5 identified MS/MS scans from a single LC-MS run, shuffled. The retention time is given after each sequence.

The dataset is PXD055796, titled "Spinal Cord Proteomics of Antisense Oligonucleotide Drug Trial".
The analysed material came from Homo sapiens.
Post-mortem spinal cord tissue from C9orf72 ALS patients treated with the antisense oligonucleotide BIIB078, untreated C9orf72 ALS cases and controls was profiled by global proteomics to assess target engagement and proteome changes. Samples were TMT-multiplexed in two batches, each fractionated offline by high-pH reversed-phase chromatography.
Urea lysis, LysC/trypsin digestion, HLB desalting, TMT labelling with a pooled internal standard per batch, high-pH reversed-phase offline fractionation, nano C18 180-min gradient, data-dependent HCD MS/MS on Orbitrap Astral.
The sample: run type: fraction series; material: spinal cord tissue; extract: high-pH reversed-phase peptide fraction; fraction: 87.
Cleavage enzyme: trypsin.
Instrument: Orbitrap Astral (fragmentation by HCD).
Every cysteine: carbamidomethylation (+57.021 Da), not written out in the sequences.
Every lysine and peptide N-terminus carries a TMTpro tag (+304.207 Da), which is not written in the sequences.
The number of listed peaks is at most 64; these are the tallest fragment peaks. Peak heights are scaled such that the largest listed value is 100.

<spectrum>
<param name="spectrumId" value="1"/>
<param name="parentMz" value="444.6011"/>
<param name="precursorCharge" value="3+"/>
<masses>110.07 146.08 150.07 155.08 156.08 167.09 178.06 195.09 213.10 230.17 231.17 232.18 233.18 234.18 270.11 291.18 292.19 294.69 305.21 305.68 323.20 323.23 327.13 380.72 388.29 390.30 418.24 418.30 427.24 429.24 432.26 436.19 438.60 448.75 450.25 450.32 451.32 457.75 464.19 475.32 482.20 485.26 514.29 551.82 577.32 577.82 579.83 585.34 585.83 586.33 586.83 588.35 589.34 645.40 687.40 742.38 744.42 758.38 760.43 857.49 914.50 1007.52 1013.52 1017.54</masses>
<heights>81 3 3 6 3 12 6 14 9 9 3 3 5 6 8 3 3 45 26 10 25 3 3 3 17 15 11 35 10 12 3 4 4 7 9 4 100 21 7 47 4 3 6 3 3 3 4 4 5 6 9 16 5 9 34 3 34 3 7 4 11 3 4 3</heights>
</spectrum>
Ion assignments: 451.32 y1, 294.69 y2^2, 645.40 y3, 323.20 y3^2, 760.43 y4, 380.72 y4^2, 857.49 y5, 429.24 y5^2, 914.50 y6, 457.75 y6^2, 418.30 b1, 475.32 b2, 687.40 b4, 744.42 b5, 448.75 y6-18^2, 390.30 a1, 438.60 p-18^3, 167.09 internal-GH-28, 195.09 internal-GH, 270.11 internal-GPD, 327.13 internal-GPDG, 110.07 immonium H, 305.21 intact tag
Proposed sequence: IGPDGHK
Match confidence: near certain, 99%
tR = 1.8 min

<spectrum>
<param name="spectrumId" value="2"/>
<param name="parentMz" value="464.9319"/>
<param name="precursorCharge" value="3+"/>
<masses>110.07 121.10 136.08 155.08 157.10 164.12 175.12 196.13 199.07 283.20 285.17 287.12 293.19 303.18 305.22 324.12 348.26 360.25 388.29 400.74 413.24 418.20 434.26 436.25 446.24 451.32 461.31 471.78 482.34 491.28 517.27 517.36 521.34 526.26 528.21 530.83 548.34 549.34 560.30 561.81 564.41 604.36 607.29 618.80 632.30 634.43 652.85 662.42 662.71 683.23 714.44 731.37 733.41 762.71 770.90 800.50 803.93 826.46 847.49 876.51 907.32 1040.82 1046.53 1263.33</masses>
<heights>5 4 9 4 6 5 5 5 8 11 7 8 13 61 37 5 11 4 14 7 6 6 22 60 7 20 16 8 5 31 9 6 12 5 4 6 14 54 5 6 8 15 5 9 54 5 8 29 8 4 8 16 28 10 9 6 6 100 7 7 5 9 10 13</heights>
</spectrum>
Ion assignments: 175.12 y1, 303.18 y2, 418.20 y3, 517.27 y4, 632.30 y5, 731.37 y6, 436.25 b1, 549.34 b2, 662.42 b3, 876.51 b5, 285.17 y2-18, 521.34 a2, 634.43 a3, 305.22 intact tag
Proposed sequence: MLLVDVDQR
Match confidence: near certain, 99%
tR = 8.6 min

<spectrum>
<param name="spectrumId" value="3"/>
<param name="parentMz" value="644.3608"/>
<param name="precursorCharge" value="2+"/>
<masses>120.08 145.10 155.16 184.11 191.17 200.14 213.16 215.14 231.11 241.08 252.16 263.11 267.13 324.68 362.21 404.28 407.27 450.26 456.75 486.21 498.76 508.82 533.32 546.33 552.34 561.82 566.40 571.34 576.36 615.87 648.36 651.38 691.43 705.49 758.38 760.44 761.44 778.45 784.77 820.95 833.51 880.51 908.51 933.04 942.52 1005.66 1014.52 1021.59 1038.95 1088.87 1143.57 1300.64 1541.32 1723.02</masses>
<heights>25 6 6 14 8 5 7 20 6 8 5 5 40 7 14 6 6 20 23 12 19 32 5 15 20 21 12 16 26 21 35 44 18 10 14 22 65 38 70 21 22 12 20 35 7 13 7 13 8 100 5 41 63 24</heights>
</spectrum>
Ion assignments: 267.13 y2, 404.28 b1, 533.32 b2, 648.36 b3, 761.44 b4, 908.51 b5, 1021.59 b6, 362.21 y3-18, 880.51 a5, 120.08 immonium F
Proposed sequence: VEDLFLTF
Match confidence: near certain, 99%
tR = 16.7 min

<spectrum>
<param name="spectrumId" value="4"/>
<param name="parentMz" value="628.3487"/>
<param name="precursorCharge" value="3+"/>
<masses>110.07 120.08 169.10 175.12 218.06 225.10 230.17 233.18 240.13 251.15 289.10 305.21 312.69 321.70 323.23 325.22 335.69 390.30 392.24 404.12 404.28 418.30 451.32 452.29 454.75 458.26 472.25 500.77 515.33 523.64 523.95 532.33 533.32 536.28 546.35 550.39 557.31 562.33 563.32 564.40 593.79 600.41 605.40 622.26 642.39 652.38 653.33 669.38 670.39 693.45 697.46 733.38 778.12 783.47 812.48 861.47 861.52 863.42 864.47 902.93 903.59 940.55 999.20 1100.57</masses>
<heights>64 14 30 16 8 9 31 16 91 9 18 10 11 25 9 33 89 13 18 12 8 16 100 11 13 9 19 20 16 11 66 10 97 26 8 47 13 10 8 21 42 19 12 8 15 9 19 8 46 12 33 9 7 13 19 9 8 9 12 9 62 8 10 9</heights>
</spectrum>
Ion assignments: 451.32 y1, 550.39 y2, 697.46 y3, 812.48 y4, 940.55 y6, 1100.57 y7, 733.38 y10^2, 418.30 b1, 533.32 b2, 670.39 b3, 335.69 b3^2, 783.47 b4, 392.24 b4^2, 472.25 b5^2, 500.77 b6^2, 536.28 b7^2, 593.79 b8^2, 652.38 b3-18, 390.30 a1, 642.39 a3, 251.15 internal-HL, 289.10 internal-CGA, 404.12 internal-CGAD, 110.07 immonium H, 120.08 immonium F, 305.21 intact tag
Proposed sequence: LN[Deamidated]HLCGADFVK
Match confidence: near certain, 99%
tR = 7.6 min

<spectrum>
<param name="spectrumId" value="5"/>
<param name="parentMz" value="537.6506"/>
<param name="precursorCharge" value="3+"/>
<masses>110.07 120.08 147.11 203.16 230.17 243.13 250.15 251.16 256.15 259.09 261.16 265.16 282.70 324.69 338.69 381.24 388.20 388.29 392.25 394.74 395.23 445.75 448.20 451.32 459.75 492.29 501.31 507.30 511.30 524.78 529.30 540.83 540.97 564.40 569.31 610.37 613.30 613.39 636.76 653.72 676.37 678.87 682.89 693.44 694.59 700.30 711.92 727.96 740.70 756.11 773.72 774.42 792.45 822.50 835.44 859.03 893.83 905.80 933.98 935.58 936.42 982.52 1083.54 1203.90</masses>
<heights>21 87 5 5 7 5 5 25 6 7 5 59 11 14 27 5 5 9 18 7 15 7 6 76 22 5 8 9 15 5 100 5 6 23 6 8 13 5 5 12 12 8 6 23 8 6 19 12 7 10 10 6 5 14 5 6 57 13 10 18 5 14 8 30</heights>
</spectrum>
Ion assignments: 451.32 y1, 564.40 y2, 282.70 y2^2, 693.44 y3, 822.50 y4, 935.58 y5, 392.25 b1, 529.30 b2, 265.16 b2^2, 676.37 b3, 338.69 b3^2, 395.23 b4^2, 459.75 b5^2, 511.30 b2-18, 256.15 b2-18^2, 501.31 a2, 243.13 internal-LE, 259.09 internal-EE, 261.16 internal-FL, 110.07 immonium H, 120.08 immonium F
Proposed sequence: SHFLEEIK
Match confidence: near certain, 99%
tR = 5.8 min